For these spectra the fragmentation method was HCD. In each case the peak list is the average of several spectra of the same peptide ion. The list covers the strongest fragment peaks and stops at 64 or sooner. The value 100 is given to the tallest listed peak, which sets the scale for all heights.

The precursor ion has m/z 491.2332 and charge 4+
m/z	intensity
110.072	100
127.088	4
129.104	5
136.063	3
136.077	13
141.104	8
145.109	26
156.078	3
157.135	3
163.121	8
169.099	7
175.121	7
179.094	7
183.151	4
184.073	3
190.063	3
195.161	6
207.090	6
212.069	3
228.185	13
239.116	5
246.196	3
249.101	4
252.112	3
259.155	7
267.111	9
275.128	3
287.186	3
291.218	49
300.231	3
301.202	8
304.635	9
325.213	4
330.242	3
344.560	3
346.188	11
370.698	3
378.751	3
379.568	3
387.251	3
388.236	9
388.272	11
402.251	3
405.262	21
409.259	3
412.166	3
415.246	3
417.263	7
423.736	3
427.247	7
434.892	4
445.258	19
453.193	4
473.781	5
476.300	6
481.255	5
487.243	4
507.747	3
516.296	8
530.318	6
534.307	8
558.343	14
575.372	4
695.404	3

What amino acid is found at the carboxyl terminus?
Lysine [K].

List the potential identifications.
[iTRAQ4plex]-NSVLHHEYS[Phospho]HENK[iTRAQ4plex]
Certainty: very likely, 90%
Next best: [iTRAQ4plex]-NSVLHHEY[Phospho]SHENK[iTRAQ4plex], long shot, 10%
The doubt is over which residue is modified.

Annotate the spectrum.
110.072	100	Imm-H
127.088	4	n/a
129.104	5	n/a
136.063	3	n/a
136.077	13	Imm-Y
141.104	8	n/a
145.109	26	intact tag
156.078	3	n/a
157.135	3	n/a
163.121	8	n/a
169.099	7	n/a
175.121	7	n/a
179.094	7	n/a
183.151	4	n/a
184.073	3	n/a
190.063	3	n/a
195.161	6	n/a
207.090	6	n/a
212.069	3	n/a
228.185	13	n/a
239.116	5	int(HE-CO)
246.196	3	n/a
249.101	4	int(HE-H2O)
252.112	3	n/a
259.155	7	b1
267.111	9	int(HE)
275.128	3	int(HH)
287.186	3	n/a
291.218	49	y1
300.231	3	n/a
301.202	8	n/a
304.635	9	n/a
325.213	4	n/a
330.242	3	n/a
344.560	3	n/a
346.188	11	b2
370.698	3	y5-H3PO4 2+
378.751	3	n/a
379.568	3	n/a
387.251	3	y2-H2O
388.236	9	y2-NH3
388.272	11	n/a
402.251	3	n/a
405.262	21	y2
409.259	3	n/a
412.166	3	n/a
415.246	3	n/a
417.263	7	a3
423.736	3	n/a
427.247	7	b3-H2O
434.892	4	n/a
445.258	19	b3
453.193	4	n/a
473.781	5	n/a
476.300	6	n/a
481.255	5	b7 2+
487.243	4	n/a
507.747	3	n/a
516.296	8	y3-H2O
530.318	6	n/a
534.307	8	y3
558.343	14	b4
575.372	4	n/a
695.404	3	b5

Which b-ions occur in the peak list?
b1, b2, b3, b4, b5 and b7.